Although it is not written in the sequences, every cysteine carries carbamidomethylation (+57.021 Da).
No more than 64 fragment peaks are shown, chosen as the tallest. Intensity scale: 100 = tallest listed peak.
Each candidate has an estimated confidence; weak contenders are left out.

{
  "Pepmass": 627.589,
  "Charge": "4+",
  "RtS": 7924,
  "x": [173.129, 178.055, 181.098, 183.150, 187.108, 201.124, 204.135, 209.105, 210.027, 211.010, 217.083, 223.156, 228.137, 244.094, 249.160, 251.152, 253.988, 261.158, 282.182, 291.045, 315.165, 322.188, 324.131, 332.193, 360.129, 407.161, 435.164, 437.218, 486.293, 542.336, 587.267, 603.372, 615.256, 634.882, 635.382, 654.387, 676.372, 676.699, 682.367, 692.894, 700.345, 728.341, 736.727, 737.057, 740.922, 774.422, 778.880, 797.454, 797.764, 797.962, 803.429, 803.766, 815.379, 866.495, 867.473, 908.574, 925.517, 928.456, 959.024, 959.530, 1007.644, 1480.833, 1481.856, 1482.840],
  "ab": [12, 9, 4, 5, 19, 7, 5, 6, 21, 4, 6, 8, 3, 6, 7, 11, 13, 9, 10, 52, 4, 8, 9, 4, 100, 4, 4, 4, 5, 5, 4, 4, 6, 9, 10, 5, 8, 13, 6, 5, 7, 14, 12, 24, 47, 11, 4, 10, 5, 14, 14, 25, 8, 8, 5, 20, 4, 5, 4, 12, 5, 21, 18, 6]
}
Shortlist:
#1 VSLYQDAHIPDNFVPRIPLAGGK (confidence 99%)
Modified residues: none | Calculated monoisotopic mass: 2506.3332 Da | Explained intensity: 43% | Bond coverage: 14 of 22 | Order not shown by the fragments: D6-H8, P10-D11, N12-F13, P15-I17, P18-L19, G22-K23
Fragment ions:
187.108 → b2
204.135 → y2
261.158 → y3
282.182 → b3-H2O
315.165 → y4-NH3
322.188 → int(AHI)
324.131 → int(DAH)
332.193 → y4
407.161 → int(YQD)
437.218 → int(DAHI)
542.336 → y6
634.882 → y12^2+
635.382 → y12^2+ iso1
682.367 → y19^3+
736.727 → y20^3+
737.057 → y20^3+ iso1
740.922 → y14^2+
774.422 → y21^3+
797.454 → y15^2+
797.962 → y15^2+ iso1
803.429 → y22^3+
803.766 → y22^3+ iso1
908.574 → y9
959.024 → y18^2+
1007.644 → y10
1480.833 → y14

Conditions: The sample analysed here came from Arabidopsis thaliana. The digesting enzyme was trypsin. Acquisition was done on Q Exactive.